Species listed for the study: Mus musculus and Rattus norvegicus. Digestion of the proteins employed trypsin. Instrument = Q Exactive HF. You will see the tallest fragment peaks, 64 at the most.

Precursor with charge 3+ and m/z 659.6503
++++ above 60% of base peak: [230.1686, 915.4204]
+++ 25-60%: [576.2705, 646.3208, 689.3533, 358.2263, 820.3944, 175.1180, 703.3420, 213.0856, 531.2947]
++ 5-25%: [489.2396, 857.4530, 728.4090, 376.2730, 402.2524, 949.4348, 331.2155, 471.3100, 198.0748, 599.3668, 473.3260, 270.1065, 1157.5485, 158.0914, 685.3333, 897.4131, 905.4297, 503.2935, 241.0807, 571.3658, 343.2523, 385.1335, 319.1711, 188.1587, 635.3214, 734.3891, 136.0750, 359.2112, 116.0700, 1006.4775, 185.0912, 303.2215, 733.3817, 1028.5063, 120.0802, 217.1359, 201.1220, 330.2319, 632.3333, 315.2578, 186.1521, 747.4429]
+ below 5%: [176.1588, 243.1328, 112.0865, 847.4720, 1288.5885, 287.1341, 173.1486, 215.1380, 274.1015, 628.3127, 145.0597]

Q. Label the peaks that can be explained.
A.
| m/z | ion |
|---|---|
| 175.1180 | y1 +R |
| 489.2396 | y4 +GQE |
| 576.2705 | y5 +S |
| 689.3533 | y6 +L |
| 820.3944 | y7 +M |
| 949.4348 | y8 +E |
| 331.2155 | b1 +(+229.16)-T |
| 402.2524 | b2 +A |
| 531.2947 | b3 +E |
| 646.3208 | b4 +D |
| 703.3420 | b5 +G |
| 915.4204 | b7 +PD |
| 1028.5063 | b8 +L |
| 1157.5485 | b9 +E |
| 1288.5885 | b10 +M |
| 158.0914 | y1-NH3 |
| 287.1341 | y2-NH3 |
| 628.3127 | b4-H2O |
| 685.3333 | b5-H2O |
| 897.4131 | b7-H2O |
| 303.2215 | a1 |
| 145.0597 | internal SG |
| 185.0912 | internal PD-CO |
| 201.1220 | internal LS |
| 213.0856 | internal PD |
| 215.1380 | internal LE-CO |
| 243.1328 | internal LE |
| 270.1065 | internal DGP |
| 385.1335 | internal DGPD |
| 112.0865 | imm. R-NH3 |
| 230.1686 | intact tag |

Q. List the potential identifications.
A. (+229.16)-TAEDGPDLEMLSGQER (confidence 0.99)

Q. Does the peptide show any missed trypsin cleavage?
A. Missed cleavages: none.

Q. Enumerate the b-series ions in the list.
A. b1, b2, b3, b4, b5, b7, b8, b9 and b10.